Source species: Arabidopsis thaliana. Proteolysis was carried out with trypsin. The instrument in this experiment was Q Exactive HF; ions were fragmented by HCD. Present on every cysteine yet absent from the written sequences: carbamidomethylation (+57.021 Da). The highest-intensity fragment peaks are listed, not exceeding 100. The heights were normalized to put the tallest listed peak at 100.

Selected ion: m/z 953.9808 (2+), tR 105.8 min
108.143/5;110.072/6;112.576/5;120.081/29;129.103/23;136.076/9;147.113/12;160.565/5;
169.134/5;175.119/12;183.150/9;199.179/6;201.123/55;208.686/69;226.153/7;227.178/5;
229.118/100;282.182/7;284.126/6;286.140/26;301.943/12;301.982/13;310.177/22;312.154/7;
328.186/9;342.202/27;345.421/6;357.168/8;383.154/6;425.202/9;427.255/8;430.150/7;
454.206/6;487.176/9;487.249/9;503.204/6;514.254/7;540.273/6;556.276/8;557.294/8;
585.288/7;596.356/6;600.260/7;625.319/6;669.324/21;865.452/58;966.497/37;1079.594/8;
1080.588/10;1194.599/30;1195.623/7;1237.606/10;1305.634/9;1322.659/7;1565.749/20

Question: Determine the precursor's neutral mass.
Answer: Result 1905.947 Da; calc: (m/z − 1.00728) × 2.

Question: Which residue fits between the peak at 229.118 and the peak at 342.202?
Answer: Measured gap 113.084 versus residue mass 113.084: a match to leucine or isoleucine (L/I).

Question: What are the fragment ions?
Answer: 147.113: y1, 310.177: y2, 425.202: y3, 669.324: y5, 865.452: y7, 966.497: y8, 1079.594: y9, 1194.599: y10, 1322.659: y11, 1565.749: y14, 229.118: b2, 342.202: b3, 514.254: b5, 585.288: b6, 129.103: y1-H2O, 1305.634: y11-NH3, 201.123: a2, 557.294: a6, 286.140: int. IGN(+0.98), 556.276: int. PVMLD, 136.076: imm Y, 1080.588: y9 iso1

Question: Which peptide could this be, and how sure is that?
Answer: DLIGN(+0.98)AQDITPVMLDYK
Confidence: 0.98

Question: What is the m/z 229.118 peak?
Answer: That's b2 at m/z 229.118, in other words the first 2 residues (DL), charge 1+.

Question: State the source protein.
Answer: Phosphoserine aminotransferase 1, chloroplastic (PSAT1, Q96255), residues 280 to 296; it is shared, with other genes numbering 2.

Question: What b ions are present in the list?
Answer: b2, b3, b5 and b6.